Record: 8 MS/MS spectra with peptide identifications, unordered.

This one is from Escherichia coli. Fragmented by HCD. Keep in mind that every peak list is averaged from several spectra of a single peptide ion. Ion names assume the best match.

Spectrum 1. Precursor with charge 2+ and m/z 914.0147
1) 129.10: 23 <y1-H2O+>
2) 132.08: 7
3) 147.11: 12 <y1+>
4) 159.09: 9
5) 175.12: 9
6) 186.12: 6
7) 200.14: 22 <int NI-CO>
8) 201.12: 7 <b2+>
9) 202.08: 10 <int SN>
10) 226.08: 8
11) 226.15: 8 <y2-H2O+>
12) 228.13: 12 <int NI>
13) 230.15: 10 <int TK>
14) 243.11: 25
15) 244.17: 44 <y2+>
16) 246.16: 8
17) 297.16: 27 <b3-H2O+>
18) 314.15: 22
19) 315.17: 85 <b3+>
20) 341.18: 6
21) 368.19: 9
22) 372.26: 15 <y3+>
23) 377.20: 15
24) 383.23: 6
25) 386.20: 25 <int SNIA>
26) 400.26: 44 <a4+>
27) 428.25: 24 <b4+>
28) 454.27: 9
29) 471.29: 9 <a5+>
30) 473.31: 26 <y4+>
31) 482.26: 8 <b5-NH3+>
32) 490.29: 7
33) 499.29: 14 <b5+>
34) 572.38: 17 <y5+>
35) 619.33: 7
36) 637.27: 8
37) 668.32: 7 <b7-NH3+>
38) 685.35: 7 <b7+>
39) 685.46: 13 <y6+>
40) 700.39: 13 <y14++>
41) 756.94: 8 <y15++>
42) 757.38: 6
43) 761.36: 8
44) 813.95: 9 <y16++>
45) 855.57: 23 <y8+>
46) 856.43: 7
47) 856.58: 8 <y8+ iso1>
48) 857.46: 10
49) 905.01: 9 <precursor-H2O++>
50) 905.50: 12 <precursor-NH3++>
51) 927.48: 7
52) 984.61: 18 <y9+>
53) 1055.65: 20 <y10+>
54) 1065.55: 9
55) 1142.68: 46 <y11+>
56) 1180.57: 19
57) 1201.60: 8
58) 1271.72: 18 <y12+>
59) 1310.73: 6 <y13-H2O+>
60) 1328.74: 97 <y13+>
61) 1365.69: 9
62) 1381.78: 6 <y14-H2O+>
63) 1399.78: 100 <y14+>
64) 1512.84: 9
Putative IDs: {"LSNIAGESAEGLLVTKPK": "confident"}
Residues the ladder does not order: L1-S2, G11-L12

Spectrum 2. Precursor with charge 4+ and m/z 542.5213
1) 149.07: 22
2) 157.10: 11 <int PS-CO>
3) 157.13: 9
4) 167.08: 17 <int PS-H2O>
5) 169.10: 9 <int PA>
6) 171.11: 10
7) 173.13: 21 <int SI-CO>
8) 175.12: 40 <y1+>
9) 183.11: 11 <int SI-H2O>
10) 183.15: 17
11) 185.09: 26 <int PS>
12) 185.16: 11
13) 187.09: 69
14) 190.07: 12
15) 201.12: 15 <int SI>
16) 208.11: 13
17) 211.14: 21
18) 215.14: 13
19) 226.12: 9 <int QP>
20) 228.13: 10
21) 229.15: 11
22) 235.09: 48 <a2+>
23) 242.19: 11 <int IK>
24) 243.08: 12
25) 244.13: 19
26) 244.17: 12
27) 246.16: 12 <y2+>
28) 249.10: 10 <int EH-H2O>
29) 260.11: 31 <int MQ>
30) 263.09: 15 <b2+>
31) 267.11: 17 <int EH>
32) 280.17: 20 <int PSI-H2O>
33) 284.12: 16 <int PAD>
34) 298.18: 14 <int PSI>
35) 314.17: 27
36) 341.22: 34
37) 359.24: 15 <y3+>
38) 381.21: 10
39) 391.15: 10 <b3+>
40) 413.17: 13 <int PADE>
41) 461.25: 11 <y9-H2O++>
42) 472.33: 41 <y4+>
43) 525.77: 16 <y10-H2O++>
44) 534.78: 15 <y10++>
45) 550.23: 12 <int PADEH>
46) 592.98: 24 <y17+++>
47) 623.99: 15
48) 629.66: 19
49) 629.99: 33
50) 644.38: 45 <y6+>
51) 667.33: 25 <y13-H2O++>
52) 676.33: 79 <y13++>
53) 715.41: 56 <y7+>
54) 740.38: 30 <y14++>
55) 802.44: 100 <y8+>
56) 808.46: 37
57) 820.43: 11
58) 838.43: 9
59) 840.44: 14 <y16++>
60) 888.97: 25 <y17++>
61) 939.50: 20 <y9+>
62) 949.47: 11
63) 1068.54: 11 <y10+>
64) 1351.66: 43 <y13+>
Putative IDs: {"MMQPSIKPADEHSAGDIIAR": "confident"}
Residues the ladder does not order: S5-I6, P8-D10, G15-D16

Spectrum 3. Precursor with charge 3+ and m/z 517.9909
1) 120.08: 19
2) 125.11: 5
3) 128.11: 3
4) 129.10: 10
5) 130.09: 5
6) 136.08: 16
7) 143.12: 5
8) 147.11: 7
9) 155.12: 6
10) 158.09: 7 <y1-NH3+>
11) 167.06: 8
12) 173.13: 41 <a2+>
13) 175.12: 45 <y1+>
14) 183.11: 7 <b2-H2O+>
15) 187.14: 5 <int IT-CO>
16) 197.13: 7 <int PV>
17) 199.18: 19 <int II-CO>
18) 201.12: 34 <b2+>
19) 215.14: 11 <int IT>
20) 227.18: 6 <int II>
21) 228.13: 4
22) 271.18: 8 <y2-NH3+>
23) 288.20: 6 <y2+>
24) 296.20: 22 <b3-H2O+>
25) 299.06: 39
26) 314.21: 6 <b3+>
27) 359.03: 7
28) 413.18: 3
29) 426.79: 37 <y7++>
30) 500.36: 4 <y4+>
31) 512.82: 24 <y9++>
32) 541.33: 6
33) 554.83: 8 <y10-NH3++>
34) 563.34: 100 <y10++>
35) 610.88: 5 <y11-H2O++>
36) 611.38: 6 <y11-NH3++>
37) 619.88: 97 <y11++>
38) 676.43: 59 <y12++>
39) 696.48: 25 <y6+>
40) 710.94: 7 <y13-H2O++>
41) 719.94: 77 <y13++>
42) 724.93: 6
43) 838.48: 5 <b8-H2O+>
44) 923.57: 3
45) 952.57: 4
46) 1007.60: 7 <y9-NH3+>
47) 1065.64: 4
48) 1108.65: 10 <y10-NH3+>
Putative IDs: {"LSIITGDRPVLVLR": "confident"}
Residues the ladder does not order: G6-D7, P9-V10, L11-V12

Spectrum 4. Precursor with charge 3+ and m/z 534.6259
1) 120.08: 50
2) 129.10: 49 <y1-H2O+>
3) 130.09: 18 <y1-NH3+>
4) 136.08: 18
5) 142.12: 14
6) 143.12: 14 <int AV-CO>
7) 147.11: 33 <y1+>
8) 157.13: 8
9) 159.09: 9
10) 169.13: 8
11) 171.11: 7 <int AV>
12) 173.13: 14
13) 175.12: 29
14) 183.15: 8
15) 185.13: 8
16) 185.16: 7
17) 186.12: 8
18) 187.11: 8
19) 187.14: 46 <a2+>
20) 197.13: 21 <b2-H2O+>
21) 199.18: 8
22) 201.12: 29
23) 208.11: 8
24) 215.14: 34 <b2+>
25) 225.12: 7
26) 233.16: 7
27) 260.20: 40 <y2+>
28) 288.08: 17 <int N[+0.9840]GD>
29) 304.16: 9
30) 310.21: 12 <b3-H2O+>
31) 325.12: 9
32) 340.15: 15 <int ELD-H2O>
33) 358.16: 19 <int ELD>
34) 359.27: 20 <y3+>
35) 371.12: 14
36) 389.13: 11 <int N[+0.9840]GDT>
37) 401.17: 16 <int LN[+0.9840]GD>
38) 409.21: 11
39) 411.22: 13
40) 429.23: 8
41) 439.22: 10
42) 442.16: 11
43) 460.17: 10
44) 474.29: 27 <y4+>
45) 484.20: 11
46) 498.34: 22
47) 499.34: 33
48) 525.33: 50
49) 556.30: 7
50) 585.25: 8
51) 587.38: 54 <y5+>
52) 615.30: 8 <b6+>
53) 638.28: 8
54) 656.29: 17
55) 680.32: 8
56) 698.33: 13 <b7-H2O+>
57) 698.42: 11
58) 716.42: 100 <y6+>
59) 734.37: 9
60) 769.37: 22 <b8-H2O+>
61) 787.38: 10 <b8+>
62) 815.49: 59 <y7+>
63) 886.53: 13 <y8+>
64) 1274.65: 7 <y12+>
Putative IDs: {"LTLN[+0.9840]GDTAVELDVLK": "confident"}
Residues the ladder does not order: L1-T2, N4-D6

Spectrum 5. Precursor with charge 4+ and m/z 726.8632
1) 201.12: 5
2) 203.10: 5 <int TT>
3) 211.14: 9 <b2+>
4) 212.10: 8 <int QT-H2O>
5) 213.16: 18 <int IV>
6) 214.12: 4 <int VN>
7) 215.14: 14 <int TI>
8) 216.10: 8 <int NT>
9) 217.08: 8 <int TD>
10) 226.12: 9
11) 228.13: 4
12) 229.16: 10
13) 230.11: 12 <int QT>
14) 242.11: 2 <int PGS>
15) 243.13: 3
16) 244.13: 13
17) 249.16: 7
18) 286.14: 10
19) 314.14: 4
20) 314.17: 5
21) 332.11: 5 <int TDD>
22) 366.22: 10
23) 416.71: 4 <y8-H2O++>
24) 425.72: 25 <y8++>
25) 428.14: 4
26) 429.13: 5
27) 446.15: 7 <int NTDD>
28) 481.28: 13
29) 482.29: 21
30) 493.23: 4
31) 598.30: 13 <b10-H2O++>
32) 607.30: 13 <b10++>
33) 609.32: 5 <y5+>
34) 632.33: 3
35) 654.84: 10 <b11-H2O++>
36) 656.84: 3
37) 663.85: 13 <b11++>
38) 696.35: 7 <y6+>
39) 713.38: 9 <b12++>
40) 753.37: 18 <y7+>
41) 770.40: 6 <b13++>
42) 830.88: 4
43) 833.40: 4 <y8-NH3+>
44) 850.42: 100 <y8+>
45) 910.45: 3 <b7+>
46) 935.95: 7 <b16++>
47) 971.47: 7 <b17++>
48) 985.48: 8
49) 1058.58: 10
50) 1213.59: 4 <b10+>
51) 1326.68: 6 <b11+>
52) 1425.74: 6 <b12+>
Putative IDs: {"LPHDRYQTTTIVNTDDAIPGSGMFVR": "fairly confident"}
Residues the ladder does not order: L1-P2, H3-Q7, T14-D16, G22-R26

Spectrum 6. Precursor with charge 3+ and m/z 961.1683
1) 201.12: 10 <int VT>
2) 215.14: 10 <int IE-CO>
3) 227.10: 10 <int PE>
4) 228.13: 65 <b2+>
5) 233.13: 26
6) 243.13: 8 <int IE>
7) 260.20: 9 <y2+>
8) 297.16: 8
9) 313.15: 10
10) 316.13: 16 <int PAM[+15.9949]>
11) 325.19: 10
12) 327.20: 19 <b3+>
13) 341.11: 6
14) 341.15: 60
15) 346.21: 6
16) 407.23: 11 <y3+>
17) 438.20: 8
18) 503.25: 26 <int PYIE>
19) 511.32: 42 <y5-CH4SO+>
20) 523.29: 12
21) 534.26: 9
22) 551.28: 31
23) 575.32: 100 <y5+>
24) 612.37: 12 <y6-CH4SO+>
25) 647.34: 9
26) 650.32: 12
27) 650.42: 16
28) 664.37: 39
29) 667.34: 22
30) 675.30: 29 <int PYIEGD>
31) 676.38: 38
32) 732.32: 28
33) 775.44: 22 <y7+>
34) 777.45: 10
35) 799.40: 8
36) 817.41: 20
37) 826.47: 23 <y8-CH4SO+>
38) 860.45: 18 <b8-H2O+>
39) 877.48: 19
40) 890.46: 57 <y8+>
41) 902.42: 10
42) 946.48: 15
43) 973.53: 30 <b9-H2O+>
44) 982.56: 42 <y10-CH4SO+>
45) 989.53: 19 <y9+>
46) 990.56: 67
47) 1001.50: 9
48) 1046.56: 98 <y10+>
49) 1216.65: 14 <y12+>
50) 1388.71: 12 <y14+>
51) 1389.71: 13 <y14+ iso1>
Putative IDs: {"LNVPEN[+0.9840]PIIPYIEGDGIGVDVTPAM[+15.9949]LK": "fairly confident"}
Residues the ladder does not order: L1-N2, P4-E13, G14-D15, G16-I17, V21-T22, P23-A24, L26-K27

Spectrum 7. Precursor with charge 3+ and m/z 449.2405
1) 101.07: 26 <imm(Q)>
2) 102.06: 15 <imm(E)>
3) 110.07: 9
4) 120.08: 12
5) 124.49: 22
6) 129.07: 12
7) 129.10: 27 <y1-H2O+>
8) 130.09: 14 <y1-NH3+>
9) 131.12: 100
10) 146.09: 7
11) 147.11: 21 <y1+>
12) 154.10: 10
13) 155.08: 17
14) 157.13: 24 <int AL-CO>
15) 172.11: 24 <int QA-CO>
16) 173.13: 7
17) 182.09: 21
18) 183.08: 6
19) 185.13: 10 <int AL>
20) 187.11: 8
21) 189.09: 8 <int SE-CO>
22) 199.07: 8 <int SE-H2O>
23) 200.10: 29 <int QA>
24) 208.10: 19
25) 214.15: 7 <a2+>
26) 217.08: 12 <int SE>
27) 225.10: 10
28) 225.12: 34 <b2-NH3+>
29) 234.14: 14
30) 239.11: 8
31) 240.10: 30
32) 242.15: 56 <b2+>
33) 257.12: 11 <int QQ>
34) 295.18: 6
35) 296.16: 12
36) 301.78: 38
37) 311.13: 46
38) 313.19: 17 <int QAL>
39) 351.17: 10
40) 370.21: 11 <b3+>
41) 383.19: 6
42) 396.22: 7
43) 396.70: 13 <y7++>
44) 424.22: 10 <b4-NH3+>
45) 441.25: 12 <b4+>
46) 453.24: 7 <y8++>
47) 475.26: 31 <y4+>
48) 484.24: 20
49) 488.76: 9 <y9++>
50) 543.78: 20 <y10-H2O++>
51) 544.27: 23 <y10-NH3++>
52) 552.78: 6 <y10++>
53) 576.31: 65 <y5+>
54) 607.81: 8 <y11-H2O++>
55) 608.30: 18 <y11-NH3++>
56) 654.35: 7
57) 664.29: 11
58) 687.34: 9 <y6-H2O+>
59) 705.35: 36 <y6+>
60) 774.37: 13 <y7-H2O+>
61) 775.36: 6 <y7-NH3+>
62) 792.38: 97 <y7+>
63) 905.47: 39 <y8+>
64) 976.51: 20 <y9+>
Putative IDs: {"LQQALSETGRDK": "confident"}
Residues the ladder does not order: L1-Q2, G9-D11

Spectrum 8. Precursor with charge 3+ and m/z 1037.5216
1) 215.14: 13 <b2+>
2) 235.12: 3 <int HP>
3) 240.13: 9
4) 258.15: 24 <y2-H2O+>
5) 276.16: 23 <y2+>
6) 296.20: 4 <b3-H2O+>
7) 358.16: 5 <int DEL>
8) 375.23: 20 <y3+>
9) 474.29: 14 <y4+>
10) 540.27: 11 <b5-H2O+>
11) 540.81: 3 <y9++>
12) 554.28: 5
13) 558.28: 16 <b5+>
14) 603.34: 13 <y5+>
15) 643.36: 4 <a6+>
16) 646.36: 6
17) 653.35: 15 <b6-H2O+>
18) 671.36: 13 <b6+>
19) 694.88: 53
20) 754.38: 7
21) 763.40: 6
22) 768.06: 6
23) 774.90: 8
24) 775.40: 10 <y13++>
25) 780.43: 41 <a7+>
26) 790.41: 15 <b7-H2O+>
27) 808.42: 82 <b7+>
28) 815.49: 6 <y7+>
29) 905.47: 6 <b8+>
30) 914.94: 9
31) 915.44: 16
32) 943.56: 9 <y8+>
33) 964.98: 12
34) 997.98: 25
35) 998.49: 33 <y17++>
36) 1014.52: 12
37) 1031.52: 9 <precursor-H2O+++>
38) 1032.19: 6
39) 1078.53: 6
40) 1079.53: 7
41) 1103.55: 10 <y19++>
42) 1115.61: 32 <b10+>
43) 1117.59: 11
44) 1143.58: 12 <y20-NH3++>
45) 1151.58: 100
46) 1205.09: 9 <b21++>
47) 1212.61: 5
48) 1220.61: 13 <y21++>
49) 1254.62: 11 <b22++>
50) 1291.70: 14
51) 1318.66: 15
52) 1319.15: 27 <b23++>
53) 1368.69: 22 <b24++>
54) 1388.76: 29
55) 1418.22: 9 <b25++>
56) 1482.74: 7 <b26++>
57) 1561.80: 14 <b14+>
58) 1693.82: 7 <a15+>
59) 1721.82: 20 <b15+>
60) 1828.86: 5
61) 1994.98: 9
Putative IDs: {"LTVDELHPPIPGYEC[+57.0215]PPN[+0.9840]HQLVEVVEK": "confident"}
Residues the ladder does not order: L1-T2, V3-E5, P9-I10, P11-E14, P16-N18